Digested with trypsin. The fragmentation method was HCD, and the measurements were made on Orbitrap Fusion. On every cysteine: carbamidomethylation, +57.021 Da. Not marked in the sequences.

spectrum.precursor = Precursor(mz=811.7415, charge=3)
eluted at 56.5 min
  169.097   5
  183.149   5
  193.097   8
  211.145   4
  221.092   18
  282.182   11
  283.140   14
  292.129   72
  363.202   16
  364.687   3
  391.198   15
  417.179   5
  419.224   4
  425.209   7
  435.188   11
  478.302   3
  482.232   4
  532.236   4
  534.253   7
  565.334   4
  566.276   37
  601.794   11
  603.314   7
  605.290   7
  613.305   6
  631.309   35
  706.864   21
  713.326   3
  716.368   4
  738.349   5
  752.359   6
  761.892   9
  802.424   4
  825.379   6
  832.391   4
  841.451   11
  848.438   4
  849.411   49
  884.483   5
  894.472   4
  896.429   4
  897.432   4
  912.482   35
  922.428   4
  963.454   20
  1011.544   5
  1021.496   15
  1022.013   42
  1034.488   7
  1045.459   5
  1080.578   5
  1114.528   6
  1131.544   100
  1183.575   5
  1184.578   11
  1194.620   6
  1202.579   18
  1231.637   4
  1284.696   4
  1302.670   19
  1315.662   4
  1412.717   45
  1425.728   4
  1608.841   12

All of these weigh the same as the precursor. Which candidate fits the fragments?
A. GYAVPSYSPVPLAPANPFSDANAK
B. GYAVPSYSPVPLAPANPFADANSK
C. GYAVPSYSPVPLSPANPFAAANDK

The answer is GYAVPSYSPVPLAPANPFADANSK, option B. The number of matched b and y ions is 26 for A, 28 for B and 16 for C.

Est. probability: 99%
Peak annotations:
* 169.097 = int. AP
* 183.149 = int. PL-CO
* 193.097 = a2
* 211.145 = int. PL
* 221.092 = b2
* 282.182 = int. PLA
* 283.140 = int. PAN
* 292.129 = b3
* 363.202 = a4
* 391.198 = b4
* 419.224 = y4
* 425.209 = y8++
* 435.188 = int. PSYS
* 478.302 = int. PVPLA
* 482.232 = y9++
* 534.253 = y5
* 566.276 = y11++
* 601.794 = y12++
* 605.290 = y6
* 631.309 = int. PSYSPV
* 706.864 = y14++
* 738.349 = b7
* 752.359 = y7
* 825.379 = b8
* 832.391 = y8-NH3
* 848.438 = y17++
* 849.411 = y8
* 922.428 = b9
* 963.454 = y9
* 1021.496 = b10
* 1022.013 = y20++
* 1034.488 = y10
* 1131.544 = y11
* 1184.578 = y12-H2O
* 1202.579 = y12
* 1231.637 = b12
* 1302.670 = b13
* 1315.662 = y13
* 1412.717 = y14
* 1608.841 = y16